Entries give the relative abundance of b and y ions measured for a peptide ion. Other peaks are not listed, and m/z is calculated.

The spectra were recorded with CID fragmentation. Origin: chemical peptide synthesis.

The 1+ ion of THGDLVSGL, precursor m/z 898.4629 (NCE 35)
276.155 Th, 37 (y3)
296.135 Th, 89 (b3)
375.224 Th, 131 (y4)
411.162 Th, 737 (b4)
488.308 Th, 129 (y5)
524.246 Th, 2507 (b5)
603.335 Th, 26 (y6)
623.315 Th, 10000 (b6)
660.356 Th, 863 (y7)
710.347 Th, 3330 (b7)
767.368 Th, 2812 (b8)
797.415 Th, 439 (y8)

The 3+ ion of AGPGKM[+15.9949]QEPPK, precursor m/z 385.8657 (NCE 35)
129.066 Th, 186 (b2)
147.113 Th, 12 (y1)
171.113 Th, 31 (y3²⁺)
206.121 Th, 2 (b5²⁺)
226.119 Th, 29 (b3)
235.634 Th, 2 (y4²⁺)
244.166 Th, 18 (y2)
279.639 Th, 29 (b6²⁺)
283.140 Th, 38 (b4)
299.663 Th, 17 (y5²⁺)
341.218 Th, 363 (y3)
343.668 Th, 10000 (b7²⁺)
373.181 Th, 43 (y6²⁺)
408.189 Th, 324 (b8²⁺)
411.235 Th, 21 (b5)
437.229 Th, 63 (y7²⁺)
456.716 Th, 70 (b9²⁺)
465.739 Th, 391 (y8²⁺)
470.261 Th, 54 (y4)
505.242 Th, 121 (b10²⁺)
514.266 Th, 1666 (y9²⁺)
542.776 Th, 253 (y10²⁺)
558.270 Th, 17 (b6)
598.320 Th, 27 (y5)
686.329 Th, 8 (b7)
745.355 Th, 2 (y6)
815.372 Th, 5 (b8)
930.471 Th, 1 (y8)

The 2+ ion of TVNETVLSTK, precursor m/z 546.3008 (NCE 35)
201.123 Th, 2448 (b2)
248.160 Th, 272 (y2)
274.176 Th, 36 (y5²⁺)
315.166 Th, 398 (b3)
335.193 Th, 1931 (y3)
389.221 Th, 64 (y7²⁺)
444.209 Th, 516 (b4)
446.243 Th, 1382 (y8²⁺)
448.277 Th, 996 (y4)
495.777 Th, 370 (y9²⁺)
545.257 Th, 26 (b5)
644.325 Th, 395 (b6)
648.393 Th, 1313 (y6)
757.409 Th, 352 (b7)
777.435 Th, 783 (y7)
844.441 Th, 107 (b8)
891.478 Th, 10000 (y8)
945.489 Th, 303 (b9)
990.547 Th, 60 (y9)

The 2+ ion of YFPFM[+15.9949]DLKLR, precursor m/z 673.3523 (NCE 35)
288.203 Th, 291 (y2)
311.139 Th, 377 (b2)
396.226 Th, 257 (y6²⁺)
408.192 Th, 24 (b3)
416.298 Th, 305 (y3)
469.760 Th, 603 (y7²⁺)
518.286 Th, 10000 (y8²⁺)
529.382 Th, 904 (y4)
529.754 Th, 904 (b8²⁺)
555.260 Th, 204 (b4)
586.296 Th, 490 (b9²⁺)
591.821 Th, 1115 (y9²⁺)
644.409 Th, 1420 (y5)
702.296 Th, 299 (b5)
791.444 Th, 853 (y6)
817.323 Th, 251 (b6)
930.407 Th, 308 (b7)
938.513 Th, 359 (y7)
1035.566 Th, 2566 (y8)
1058.502 Th, 162 (b8)
1171.586 Th, 356 (b9)
1182.634 Th, 25 (y9)

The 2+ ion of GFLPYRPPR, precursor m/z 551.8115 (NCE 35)
175.119 Th, 1022 (y1)
205.097 Th, 2184 (b2)
263.166 Th, 128 (y4²⁺)
272.172 Th, 118 (y2)
318.181 Th, 534 (b3)
344.698 Th, 55 (y5²⁺)
369.224 Th, 5566 (y3)
393.224 Th, 10000 (y6²⁺)
415.234 Th, 163 (b4)
416.229 Th, 65 (b7²⁺)
449.767 Th, 3777 (y7²⁺)
464.756 Th, 393 (b8²⁺)
525.326 Th, 709 (y4)
578.297 Th, 86 (b5)
688.389 Th, 524 (y5)
734.398 Th, 5532 (b6)
785.442 Th, 6641 (y6)
831.451 Th, 98 (b7)
898.526 Th, 390 (y7)
928.504 Th, 493 (b8)

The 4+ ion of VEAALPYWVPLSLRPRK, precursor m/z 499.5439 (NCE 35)
147.113 Th, 6 (y1)
186.127 Th, 4 (y4³⁺)
229.118 Th, 356 (b2)
252.833 Th, 11 (y6³⁺)
290.527 Th, 20 (y7³⁺)
300.155 Th, 83 (b3)
303.214 Th, 32 (y2)
322.878 Th, 876 (y8³⁺)
335.230 Th, 17 (y5²⁺)
355.901 Th, 459 (y9³⁺)
371.193 Th, 171 (b4)
378.746 Th, 41 (y6²⁺)
400.267 Th, 53 (y3)
417.928 Th, 2374 (y10³⁺)
435.288 Th, 154 (y7²⁺)
472.282 Th, 135 (y11³⁺)
484.277 Th, 10000 (b5)
504.633 Th, 238 (y12³⁺)
533.348 Th, 3467 (y9²⁺)
542.328 Th, 349 (y13³⁺)
556.368 Th, 32 (y4)
581.329 Th, 1667 (b6)
626.388 Th, 7285 (y10²⁺)
632.700 Th, 83 (y16³⁺)
669.452 Th, 38 (y5)
707.919 Th, 764 (y11²⁺)
744.393 Th, 1093 (b7)
756.446 Th, 522 (y12²⁺)
756.484 Th, 522 (y6)
798.451 Th, 10 (b14²⁺)
812.988 Th, 7 (y13²⁺)
848.506 Th, 19 (y14²⁺)
869.568 Th, 12 (y7)
930.472 Th, 673 (b8)
1029.540 Th, 86 (b9)

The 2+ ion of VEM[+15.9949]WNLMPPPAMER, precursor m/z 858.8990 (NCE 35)
304.162 Th, 60 (y2)
376.154 Th, 55 (b3)
399.202 Th, 6 (y7²⁺)
435.202 Th, 309 (y3)
506.239 Th, 43 (y4)
562.233 Th, 90 (b4)
578.286 Th, 13 (y10²⁺)
603.292 Th, 111 (y5)
671.326 Th, 35 (y11²⁺)
676.276 Th, 215 (b5)
700.345 Th, 408 (y6)
744.843 Th, 327 (y12²⁺)
789.360 Th, 925 (b6)
797.397 Th, 10000 (y7)
809.365 Th, 125 (y13²⁺)
920.400 Th, 4744 (b7)
928.438 Th, 1471 (y8)
1017.453 Th, 159 (b8)
1041.522 Th, 259 (y9)
1114.506 Th, 65 (b9)
1155.565 Th, 173 (y10)
1211.559 Th, 31 (b10)
1282.596 Th, 317 (b11)
1341.644 Th, 62 (y11)
1413.636 Th, 69 (b12)
1542.679 Th, 95 (b13)

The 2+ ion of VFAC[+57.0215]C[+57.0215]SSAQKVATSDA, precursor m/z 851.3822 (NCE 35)
247.144 Th, 115 (b2)
292.114 Th, 303 (y3)
318.181 Th, 89 (b3)
393.162 Th, 1202 (y4)
410.214 Th, 102 (y8²⁺)
464.199 Th, 1243 (y5)
478.212 Th, 372 (b4)
489.249 Th, 49 (y10²⁺)
563.267 Th, 693 (y6)
570.252 Th, 183 (b10²⁺)
612.780 Th, 340 (y12²⁺)
619.786 Th, 552 (b11²⁺)
638.242 Th, 589 (b5)
655.305 Th, 1368 (b12²⁺)
691.362 Th, 2285 (y7)
692.795 Th, 1553 (y13²⁺)
705.829 Th, 2585 (b13²⁺)
725.275 Th, 1078 (b6)
728.314 Th, 3098 (y14²⁺)
749.345 Th, 1801 (b14²⁺)
806.858 Th, 10000 (b15²⁺)
812.307 Th, 741 (b7)
819.421 Th, 5103 (y8)
883.344 Th, 717 (b8)
890.458 Th, 1056 (y9)
977.490 Th, 809 (y10)
1011.402 Th, 1932 (b9)
1064.522 Th, 755 (y11)
1139.497 Th, 1620 (b10)
1224.552 Th, 818 (y12)
1238.566 Th, 5859 (b11)
1309.603 Th, 4866 (b12)
1384.583 Th, 561 (y13)
1410.650 Th, 920 (b13)
1455.620 Th, 416 (y14)
1497.682 Th, 114 (b14)
1612.709 Th, 18 (b15)

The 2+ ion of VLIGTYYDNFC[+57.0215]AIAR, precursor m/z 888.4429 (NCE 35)
326.244 Th, 340 (b3)
359.240 Th, 769 (y3)
383.265 Th, 221 (b4)
426.213 Th, 25 (y7²⁺)
430.277 Th, 1135 (y4)
484.313 Th, 539 (b5)
565.258 Th, 75 (y9²⁺)
590.308 Th, 2507 (y5)
646.790 Th, 152 (y10²⁺)
647.376 Th, 1510 (b6)
697.314 Th, 728 (y11²⁺)
725.825 Th, 1203 (y12²⁺)
737.376 Th, 1521 (y6)
782.367 Th, 10000 (y13²⁺)
810.440 Th, 795 (b7)
838.909 Th, 722 (y14²⁺)
851.419 Th, 2366 (y7)
925.467 Th, 760 (b8)
966.446 Th, 4753 (y8)
1039.510 Th, 379 (b9)
1129.510 Th, 8838 (y9)
1186.578 Th, 565 (b10)
1292.573 Th, 4121 (y10)
1346.609 Th, 316 (b11)
1393.620 Th, 1197 (y11)
1417.646 Th, 332 (b12)
1450.642 Th, 2959 (y12)
1530.730 Th, 889 (b13)
1563.726 Th, 447 (y13)
1601.767 Th, 316 (b14)